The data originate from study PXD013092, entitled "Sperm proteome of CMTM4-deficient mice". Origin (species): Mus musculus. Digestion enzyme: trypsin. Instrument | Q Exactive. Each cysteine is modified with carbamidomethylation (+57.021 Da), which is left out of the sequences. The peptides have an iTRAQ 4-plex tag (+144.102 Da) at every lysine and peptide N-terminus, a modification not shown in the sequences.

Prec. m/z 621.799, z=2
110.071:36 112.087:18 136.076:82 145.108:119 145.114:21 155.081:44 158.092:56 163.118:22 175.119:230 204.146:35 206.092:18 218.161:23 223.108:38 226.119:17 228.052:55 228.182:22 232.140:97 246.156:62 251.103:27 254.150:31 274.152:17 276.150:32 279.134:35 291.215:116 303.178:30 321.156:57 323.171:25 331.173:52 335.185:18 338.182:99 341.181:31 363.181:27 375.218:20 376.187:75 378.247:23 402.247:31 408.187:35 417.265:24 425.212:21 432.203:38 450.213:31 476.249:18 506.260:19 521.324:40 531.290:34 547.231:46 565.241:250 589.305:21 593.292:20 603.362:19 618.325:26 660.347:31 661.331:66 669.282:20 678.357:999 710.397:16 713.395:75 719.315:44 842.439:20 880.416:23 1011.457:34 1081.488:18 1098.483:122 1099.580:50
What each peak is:
* 175.119 = y1
* 338.182 = y2
* 425.212 = y3
* 678.357 = y6
* 880.416 = y8
* 1011.457 = y9
* 232.140 = b1
* 363.181 = b2
* 450.213 = b3
* 565.241 = b4
* 719.315 = b6
* 158.092 = y1-NH3
* 321.156 = y2-NH3
* 408.187 = y3-NH3
* 660.347 = y6-H2O
* 661.331 = y6-NH3
* 432.203 = b3-H2O
* 547.231 = b4-H2O
* 204.146 = a1
* 335.185 = a2
* 155.081 = int PG
* 223.108 = int SY-CO
* 251.103 = int SY
* 254.150 = int PGV
* 341.181 = int PGVS
* 112.087 = imm R-NH3
* 136.076 = imm Y
* 145.108 = cleaved tag
Candidates, best first:
  SMSDPGVSYR (0.99)
Elemental formula: C49[13C]3H83N14[15N]O18S; Cleavages seen: 8 of 9; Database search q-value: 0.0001; Observed mass: 1241.583 Da; Residues whose order the peaks leave open: P5-G6